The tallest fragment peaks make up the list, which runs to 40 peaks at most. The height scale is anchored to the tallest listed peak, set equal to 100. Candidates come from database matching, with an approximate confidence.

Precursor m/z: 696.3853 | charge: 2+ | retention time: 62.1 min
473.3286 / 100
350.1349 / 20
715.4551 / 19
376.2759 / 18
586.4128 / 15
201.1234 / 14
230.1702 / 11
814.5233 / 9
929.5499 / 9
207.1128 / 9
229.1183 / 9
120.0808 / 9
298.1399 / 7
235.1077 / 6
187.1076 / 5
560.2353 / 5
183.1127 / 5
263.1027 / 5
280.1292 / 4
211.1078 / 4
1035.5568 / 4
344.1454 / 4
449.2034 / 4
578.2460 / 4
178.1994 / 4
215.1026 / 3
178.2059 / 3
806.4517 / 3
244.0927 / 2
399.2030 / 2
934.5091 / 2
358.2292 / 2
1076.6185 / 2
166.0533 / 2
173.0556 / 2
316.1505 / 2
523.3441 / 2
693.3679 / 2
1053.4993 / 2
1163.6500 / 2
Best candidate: EVSFDVELPK[TMT6plex] (confidence 99%)
Molecular formula: C61[13C]4H103N12[15N]O20
Calculated monoisotopic mass: 1390.7547 Da
Precursor error: +1.0 ppm
Intensity explained: 88%
Bonds covered: 8 of 9
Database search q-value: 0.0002
Species: Mus musculus
Precursor neutral mass: 1390.756 Da
Marked peaks: y2 (473.3286), internal SFD (350.1349), y4 (715.4551), y1 (376.2759), y3 (586.4128), a2 (201.1234), cleaved tag (230.1702), y5 (814.5233), y6 (929.5499), internal SF-CO (207.1128), b2 (229.1183), imm F (120.0808), b3-H2O (298.1399), internal SF (235.1077), internal VS (187.1076), b5-H2O (560.2353), internal FD (263.1027), b2-H2O (211.1078), internal DVE (344.1454), internal VSFD (449.2034), b5 (578.2460), internal DV (215.1026), y7 (1076.6185), b3 (316.1505), y8 (1163.6500)

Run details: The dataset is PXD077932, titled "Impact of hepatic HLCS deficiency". The sample is from Mus musculus. Recorded for this sample: run type: fraction series; material: liver; genotype: Hlcs floxed; time: 24 h fasted; tmt mix: eGFP-injected control and iCre-injected Hlcs liver knockout; fraction: 19. enzyme=trypsin. The mass spectrometer used was Orbitrap Fusion Lumos, with HCD as the fragmentation method.